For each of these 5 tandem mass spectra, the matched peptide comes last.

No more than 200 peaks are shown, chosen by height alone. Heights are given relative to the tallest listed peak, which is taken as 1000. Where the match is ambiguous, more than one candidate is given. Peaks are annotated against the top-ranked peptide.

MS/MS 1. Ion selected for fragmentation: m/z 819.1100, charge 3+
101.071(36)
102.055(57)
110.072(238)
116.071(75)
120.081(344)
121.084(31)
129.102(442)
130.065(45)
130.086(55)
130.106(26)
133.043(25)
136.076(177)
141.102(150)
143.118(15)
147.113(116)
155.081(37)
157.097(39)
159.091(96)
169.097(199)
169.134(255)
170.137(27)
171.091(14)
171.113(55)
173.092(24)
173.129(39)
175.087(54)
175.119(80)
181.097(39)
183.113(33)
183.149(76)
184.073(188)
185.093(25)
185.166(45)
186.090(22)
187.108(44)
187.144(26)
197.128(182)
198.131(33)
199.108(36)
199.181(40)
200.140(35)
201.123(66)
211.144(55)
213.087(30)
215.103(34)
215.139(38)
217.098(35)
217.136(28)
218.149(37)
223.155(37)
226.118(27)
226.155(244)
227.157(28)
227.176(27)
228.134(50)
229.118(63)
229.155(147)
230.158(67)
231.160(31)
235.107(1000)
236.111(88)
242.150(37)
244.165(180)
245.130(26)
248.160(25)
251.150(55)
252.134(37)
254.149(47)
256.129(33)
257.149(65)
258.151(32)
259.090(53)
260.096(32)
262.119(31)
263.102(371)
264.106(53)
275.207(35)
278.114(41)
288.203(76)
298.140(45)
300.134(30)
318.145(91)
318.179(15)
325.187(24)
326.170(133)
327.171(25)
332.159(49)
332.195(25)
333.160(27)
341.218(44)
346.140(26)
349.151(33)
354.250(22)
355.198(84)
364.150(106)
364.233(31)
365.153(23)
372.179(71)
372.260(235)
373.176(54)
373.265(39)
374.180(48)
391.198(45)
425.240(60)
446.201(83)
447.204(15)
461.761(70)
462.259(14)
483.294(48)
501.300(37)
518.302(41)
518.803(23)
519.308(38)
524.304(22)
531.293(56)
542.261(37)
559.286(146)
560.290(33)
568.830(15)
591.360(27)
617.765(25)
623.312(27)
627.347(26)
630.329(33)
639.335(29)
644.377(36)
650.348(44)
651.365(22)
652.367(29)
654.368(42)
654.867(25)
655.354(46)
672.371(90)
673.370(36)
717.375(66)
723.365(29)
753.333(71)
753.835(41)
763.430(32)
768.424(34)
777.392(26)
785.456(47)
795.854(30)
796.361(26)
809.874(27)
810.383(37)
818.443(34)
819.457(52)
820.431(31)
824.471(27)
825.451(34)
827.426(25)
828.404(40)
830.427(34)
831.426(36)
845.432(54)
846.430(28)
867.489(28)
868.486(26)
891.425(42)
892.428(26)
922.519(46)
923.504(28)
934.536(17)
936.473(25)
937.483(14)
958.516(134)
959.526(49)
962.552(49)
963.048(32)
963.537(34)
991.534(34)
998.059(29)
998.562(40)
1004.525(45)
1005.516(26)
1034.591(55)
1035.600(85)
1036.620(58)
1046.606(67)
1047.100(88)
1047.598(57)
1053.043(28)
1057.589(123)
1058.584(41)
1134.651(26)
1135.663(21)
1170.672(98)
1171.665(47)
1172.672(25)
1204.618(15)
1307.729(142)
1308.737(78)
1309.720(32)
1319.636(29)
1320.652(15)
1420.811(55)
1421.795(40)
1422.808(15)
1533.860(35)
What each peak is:
  101.071 Q immonium
  102.055 E immonium
  110.072 H immonium
  120.081 F immonium
  121.084 F immonium iso1
  129.102 y1-H2O
  130.086 y1-NH3
  130.106 y1-H2O iso1
  136.076 Y immonium
  147.113 y1
  235.107 a2
  236.111 a2 iso1
  242.150 y4-H2O^2
  263.102 b2
  264.106 b2 iso1
  275.207 y2
  332.159 internal PAY
  341.218 internal NLL
  346.140 b3-H2O
  349.151 internal AYN
  354.250 y3-H2O
  355.198 internal EPK
  364.150 b3
  364.233 internal LIH
  365.153 b3 iso1
  372.260 y3
  373.265 y3 iso1
  391.198 internal YNL
  446.201 internal PAYN
  447.204 internal PAYN iso1
  483.294 y4-H2O
  501.300 y4
  559.286 internal PAYNL
  560.290 internal PAYNL iso1
  654.368 y11^2
  654.867 y11^2 iso1
  672.371 internal PAYNLL
  673.370 internal PAYNLL iso1
  717.375 y6
  827.426 y7-H2O
  828.404 y7-NH3
  845.432 y7
  846.430 y7 iso1
  958.516 y8
  959.526 y8 iso1
  962.552 y16^2
  963.048 y16^2 iso1
  998.059 y17^2
  998.562 y17^2 iso1
  1057.589 y9
  1058.584 y9 iso1
  1170.672 y10
  1171.665 y10 iso1
  1172.672 y10 iso2
  1307.729 y11
  1308.737 y11 iso1
  1420.811 y12
Putative IDs:
- DFTPAYNLLIHLVLQSEEPKK (very strong, 99%)

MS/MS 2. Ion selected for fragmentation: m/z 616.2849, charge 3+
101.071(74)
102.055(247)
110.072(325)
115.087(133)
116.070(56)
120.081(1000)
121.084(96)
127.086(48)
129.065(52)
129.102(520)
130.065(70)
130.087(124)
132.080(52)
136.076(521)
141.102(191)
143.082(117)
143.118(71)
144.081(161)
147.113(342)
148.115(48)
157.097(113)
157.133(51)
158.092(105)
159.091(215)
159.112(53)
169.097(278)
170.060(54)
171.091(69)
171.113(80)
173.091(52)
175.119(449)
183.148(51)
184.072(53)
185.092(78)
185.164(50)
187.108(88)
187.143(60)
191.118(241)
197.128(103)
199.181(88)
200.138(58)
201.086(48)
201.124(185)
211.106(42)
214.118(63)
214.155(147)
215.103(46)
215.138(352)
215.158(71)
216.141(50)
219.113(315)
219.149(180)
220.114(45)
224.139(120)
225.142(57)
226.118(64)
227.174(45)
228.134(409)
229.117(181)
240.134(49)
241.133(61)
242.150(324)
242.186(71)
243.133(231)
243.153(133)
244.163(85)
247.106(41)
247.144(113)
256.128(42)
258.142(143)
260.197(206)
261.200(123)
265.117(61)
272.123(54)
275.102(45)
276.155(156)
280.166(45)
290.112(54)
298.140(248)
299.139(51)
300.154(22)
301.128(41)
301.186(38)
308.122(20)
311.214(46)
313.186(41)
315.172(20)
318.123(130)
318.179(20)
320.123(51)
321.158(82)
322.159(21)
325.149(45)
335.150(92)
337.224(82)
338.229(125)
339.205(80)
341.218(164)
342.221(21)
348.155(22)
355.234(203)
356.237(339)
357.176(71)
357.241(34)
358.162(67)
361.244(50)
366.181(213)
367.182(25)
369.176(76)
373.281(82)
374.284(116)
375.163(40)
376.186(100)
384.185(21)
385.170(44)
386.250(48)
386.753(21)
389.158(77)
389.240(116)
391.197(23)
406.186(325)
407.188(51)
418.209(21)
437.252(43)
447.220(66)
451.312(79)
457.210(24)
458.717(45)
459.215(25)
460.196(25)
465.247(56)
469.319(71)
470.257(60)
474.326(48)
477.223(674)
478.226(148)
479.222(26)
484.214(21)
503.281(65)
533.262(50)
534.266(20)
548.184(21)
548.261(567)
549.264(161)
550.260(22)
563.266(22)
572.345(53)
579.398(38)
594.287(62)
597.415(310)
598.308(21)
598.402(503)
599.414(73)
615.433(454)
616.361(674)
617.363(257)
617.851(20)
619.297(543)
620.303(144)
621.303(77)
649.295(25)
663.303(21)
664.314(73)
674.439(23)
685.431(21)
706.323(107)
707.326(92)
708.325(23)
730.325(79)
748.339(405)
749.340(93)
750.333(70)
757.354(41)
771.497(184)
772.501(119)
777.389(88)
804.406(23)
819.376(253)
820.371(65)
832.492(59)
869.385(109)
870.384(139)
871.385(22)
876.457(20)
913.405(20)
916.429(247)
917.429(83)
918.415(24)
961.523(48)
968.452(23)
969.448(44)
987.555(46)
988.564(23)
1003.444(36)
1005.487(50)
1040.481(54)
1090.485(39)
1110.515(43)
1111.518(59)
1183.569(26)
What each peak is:
  102.055 E immonium
  120.081 F immonium
  121.084 F immonium iso1
  136.076 Y immonium
  158.092 y1-NH3
  175.119 y1
  191.118 a2
  214.118 internal AAA
  219.113 b2
  220.114 b2 iso1
  256.128 internal SPA
  272.123 internal SSP
  298.140 internal PAE
  318.123 y2-NH3
  318.179 internal AFV
  335.150 y2
  366.181 b3
  367.182 b3 iso1
  369.176 internal PAEA
  376.186 internal FVE
  385.170 internal SPAE
  389.158 y3-NH3
  406.186 y3
  407.188 y3 iso1
  437.252 a4
  447.220 internal AFVE
  458.717 y9^2
  459.215 y4-H2O
  460.196 y4-NH3
  465.247 b4
  477.223 y4
  478.226 y4 iso1
  548.261 y5
  549.264 y5 iso1
  594.287 b5
  619.297 y6
  620.303 y6 iso1
  621.303 y6 iso2
  730.325 y7-H2O
  748.339 y7
  749.340 y7 iso1
  757.354 b6
  819.376 y8
  913.405 b8-H2O
  916.429 y9
  917.429 y9 iso1
  1090.485 y11
Putative IDs:
- FAFVEYSSPAEAAAAC(cam)R (very strong, 99%)

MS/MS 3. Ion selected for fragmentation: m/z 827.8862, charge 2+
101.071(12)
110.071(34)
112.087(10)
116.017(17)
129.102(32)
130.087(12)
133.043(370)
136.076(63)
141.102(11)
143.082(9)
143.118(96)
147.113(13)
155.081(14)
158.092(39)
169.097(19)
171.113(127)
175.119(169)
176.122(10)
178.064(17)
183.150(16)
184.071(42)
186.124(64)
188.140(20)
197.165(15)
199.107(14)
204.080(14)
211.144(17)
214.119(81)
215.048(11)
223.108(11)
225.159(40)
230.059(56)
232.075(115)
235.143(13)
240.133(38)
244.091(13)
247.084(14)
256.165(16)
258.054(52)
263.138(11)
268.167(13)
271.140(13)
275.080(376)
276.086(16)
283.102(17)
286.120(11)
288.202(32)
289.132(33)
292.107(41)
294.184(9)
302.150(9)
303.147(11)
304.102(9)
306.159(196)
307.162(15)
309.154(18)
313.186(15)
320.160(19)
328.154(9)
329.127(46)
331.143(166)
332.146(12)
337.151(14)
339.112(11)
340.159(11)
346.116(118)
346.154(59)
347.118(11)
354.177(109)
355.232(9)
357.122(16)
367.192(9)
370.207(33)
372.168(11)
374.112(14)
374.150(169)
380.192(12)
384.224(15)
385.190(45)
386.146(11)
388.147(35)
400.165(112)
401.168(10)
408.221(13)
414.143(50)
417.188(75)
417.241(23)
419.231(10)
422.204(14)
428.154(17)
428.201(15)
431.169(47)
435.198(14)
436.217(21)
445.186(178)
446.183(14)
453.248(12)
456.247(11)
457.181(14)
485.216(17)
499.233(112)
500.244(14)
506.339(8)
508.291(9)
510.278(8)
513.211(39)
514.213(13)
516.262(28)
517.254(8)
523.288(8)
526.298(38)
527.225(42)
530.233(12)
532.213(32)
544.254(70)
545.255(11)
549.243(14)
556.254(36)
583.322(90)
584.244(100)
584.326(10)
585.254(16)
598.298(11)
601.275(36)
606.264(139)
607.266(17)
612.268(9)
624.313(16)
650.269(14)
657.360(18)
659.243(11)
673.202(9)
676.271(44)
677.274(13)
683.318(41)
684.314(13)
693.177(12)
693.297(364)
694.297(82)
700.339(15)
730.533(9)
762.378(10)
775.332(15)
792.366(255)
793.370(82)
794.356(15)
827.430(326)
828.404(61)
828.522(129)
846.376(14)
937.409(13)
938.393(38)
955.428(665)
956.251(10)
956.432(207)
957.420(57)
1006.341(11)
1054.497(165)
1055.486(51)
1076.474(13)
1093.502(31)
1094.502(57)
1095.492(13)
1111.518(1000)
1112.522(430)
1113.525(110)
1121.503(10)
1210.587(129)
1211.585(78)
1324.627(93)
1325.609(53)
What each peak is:
  112.087 R-NH3 immonium
  133.043 C(cam) immonium
  136.076 Y immonium
  143.118 a2
  158.092 y1-NH3
  171.113 b2
  175.119 y1
  176.122 y1 iso1
  186.124 internal NV-CO
  204.080 internal AC(cam)-CO
  214.119 internal NV
  232.075 internal AC(cam)
  235.143 internal VY-CO
  244.091 internal NE
  247.084 internal C(cam)N-CO
  256.165 internal VGV
  263.138 internal VY
  271.140 internal NVG
  275.080 internal C(cam)N
  276.086 internal C(cam)N iso1
  289.132 y2-NH3
  303.147 a3
  306.159 y2
  307.162 y2 iso1
  320.160 internal GVY
  331.143 b3
  332.146 b3 iso1
  346.116 internal AC(cam)N
  347.118 internal AC(cam)N iso1
  370.207 internal NVGV
  374.150 internal C(cam)NV
  388.147 internal SGNE
  417.188 y3-H2O
  419.231 internal VGVY
  431.169 internal C(cam)NVG
  435.198 y3
  445.186 b4
  516.262 a5
  527.225 b5-NH3
  532.213 y4-NH3
  544.254 b5
  545.255 b5 iso1
  549.243 y4
  584.244 b6-NH3
  601.275 b6
  606.264 y5
  607.266 y5 iso1
  676.271 y6-NH3
  677.274 y6-NH3 iso1
  683.318 b7-NH3
  693.297 y6
  694.297 y6 iso1
  700.339 b7
  775.332 y7-NH3
  792.366 y7
  793.370 y7 iso1
  846.376 b8-NH3
  937.409 y8-H2O
  938.393 y8-NH3
  955.428 y8
  956.432 y8 iso1
  1054.497 y9
  1093.502 y10-H2O
  1111.518 y10
  1112.522 y10 iso1
  1113.525 y10 iso2
  1210.587 y11
  1211.585 y11 iso1
  1324.627 y12
Putative IDs:
- VAC(cam)NVGVYVSGNEMR (very strong, 99%)

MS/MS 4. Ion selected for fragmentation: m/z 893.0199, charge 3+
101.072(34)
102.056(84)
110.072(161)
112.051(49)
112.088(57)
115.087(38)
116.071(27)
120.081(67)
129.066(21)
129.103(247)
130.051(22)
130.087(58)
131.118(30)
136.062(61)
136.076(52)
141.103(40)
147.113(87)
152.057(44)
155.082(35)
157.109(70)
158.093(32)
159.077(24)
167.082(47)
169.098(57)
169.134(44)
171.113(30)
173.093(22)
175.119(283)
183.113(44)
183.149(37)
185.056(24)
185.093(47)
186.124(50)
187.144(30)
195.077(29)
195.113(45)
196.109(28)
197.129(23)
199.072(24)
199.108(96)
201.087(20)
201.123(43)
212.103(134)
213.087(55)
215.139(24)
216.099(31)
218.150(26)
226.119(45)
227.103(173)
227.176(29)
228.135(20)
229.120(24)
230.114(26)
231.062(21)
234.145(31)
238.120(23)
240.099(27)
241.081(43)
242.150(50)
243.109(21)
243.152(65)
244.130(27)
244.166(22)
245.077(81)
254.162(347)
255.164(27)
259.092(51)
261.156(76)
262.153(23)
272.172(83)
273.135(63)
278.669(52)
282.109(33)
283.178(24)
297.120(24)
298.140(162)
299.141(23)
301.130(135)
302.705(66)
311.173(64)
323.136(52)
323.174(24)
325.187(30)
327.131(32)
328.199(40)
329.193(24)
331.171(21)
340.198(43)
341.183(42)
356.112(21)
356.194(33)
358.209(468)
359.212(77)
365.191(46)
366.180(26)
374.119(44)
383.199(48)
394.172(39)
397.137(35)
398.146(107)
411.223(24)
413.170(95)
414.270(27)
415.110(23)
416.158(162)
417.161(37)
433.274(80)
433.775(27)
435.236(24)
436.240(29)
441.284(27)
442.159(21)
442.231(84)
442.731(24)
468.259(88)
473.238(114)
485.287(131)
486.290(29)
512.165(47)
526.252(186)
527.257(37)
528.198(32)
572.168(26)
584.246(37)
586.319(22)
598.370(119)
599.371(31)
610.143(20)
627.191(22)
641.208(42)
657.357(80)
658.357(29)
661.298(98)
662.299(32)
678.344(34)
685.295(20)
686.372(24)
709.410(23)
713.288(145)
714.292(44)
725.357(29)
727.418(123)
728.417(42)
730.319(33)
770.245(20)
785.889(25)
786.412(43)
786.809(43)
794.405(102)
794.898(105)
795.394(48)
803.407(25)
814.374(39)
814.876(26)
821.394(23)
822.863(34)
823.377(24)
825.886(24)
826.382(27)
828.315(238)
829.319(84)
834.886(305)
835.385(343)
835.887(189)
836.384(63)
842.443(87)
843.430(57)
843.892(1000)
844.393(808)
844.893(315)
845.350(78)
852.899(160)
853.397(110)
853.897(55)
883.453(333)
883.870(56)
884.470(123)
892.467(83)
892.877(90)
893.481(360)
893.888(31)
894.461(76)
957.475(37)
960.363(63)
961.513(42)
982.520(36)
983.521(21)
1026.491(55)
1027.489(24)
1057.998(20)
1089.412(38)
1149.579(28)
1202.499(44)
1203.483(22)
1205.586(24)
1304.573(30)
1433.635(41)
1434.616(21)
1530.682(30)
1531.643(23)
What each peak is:
  102.056 E immonium
  110.072 H immonium
  129.103 y1-H2O
  130.087 y1-NH3
  136.076 Y immonium
  147.113 y1
  244.130 y2-NH3
  261.156 y2
  273.135 a2
  298.140 internal PAE
  299.141 internal PAE iso1
  301.130 b2
  327.131 internal DPN
  340.198 y3-H2O
  341.183 y3-NH3
  356.112 internal DEE-H2O
  358.209 y3
  359.212 y3 iso1
  374.119 internal DEE
  398.146 b3-H2O
  411.223 internal PEAI
  413.170 internal DPAE
  416.158 b3
  417.161 b3 iso1
  442.231 y8^2
  442.731 y8^2 iso1
  473.238 y4
  526.252 internal PEAID
  527.257 internal PEAID iso1
  584.246 b5
  586.319 y5
  610.143 internal PS(ph)DDD
  657.357 y6
  658.357 y6 iso1
  685.295 a6
  713.288 b6
  714.292 b6 iso1
  828.315 b7
  829.319 b7 iso1
  883.453 y8
  982.520 y9
  983.521 y9 iso1
Putative IDs:
- HYDPAEDPS(ph)DDDEEVPEAIDPNK (very strong, 99%)

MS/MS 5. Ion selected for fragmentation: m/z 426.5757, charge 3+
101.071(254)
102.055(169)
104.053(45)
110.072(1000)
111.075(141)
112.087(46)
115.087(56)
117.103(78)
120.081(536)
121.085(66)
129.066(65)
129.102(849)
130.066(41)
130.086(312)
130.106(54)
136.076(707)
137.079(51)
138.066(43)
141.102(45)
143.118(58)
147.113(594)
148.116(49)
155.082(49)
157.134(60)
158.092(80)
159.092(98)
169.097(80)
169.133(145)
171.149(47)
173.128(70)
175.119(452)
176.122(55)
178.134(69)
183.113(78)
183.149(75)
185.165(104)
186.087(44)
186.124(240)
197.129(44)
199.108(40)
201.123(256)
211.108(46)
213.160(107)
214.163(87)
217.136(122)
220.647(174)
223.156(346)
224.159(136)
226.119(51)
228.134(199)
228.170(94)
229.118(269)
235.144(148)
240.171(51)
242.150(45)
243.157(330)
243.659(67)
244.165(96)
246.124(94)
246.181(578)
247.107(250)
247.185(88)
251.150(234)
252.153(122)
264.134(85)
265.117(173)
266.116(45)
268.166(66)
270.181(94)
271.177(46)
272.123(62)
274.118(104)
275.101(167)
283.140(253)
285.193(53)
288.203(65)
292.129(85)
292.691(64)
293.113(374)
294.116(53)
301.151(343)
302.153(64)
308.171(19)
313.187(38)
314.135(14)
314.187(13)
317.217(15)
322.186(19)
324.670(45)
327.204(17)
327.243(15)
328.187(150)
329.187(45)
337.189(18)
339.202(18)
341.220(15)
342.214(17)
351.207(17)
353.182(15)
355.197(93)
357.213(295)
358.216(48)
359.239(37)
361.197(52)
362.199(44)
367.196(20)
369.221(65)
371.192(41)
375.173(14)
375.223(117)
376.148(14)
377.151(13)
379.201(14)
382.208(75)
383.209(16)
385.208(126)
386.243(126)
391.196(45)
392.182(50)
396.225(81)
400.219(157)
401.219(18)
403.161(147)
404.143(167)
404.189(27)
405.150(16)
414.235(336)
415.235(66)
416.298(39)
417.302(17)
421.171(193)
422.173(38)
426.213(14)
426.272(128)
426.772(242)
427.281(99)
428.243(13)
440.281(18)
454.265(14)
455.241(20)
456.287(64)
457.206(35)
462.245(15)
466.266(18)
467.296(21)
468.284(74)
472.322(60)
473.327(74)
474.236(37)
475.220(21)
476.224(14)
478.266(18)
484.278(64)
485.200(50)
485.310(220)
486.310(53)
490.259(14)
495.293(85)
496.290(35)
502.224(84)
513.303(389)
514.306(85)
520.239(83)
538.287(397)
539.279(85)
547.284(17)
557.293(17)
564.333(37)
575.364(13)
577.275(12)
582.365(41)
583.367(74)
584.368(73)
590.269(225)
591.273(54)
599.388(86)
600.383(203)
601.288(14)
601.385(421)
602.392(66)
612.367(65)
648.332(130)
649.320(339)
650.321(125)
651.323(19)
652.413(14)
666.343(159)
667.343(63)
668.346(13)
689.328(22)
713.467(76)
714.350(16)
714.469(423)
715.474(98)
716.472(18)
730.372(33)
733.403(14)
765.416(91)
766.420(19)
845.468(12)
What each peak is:
  101.071 Q immonium
  102.055 E immonium
  129.102 y1-H2O
  130.086 y1-NH3
  130.106 y1-H2O iso1
  136.076 Y immonium
  137.079 Y immonium iso1
  147.113 y1
  148.116 y1 iso1
  169.097 b2-NH3
  186.124 b2
  199.108 b4-NH3^2
  228.170 y2-H2O
  246.181 y2
  247.185 y2 iso1
  283.140 b3-H2O
  301.151 b3
  302.153 b3 iso1
  324.670 y5-H2O^2
  327.204 internal VVQ
  328.187 internal DLV
  329.187 internal DLV iso1
  357.213 y3-H2O
  358.216 y3-H2O iso1
  375.223 y3
  391.196 internal VQY
  392.182 internal YEV
  396.225 b4-H2O
  403.161 internal QYE-H2O
  414.235 b4
  415.235 b4 iso1
  421.171 internal QYE
  422.173 internal QYE iso1
  485.310 a5
  486.310 a5 iso1
  495.293 b5-H2O
  513.303 b5
  514.306 b5 iso1
  520.239 internal VQYE
  538.287 y4
  612.367 b6
  648.332 y5-H2O
  649.320 y5-NH3
  650.321 y5-NH3 iso1
  651.323 y5-NH3 iso2
  666.343 y5
  667.343 y5 iso1
  668.346 y5 iso2
  765.416 y6
  766.420 y6 iso1
Putative IDs:
- GKDLVVQYEVK (very strong, 99%)

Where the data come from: This one is from Neurospora crassa. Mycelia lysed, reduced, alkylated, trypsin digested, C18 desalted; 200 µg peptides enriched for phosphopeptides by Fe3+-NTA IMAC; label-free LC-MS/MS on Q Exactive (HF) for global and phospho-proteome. Digested with trypsin.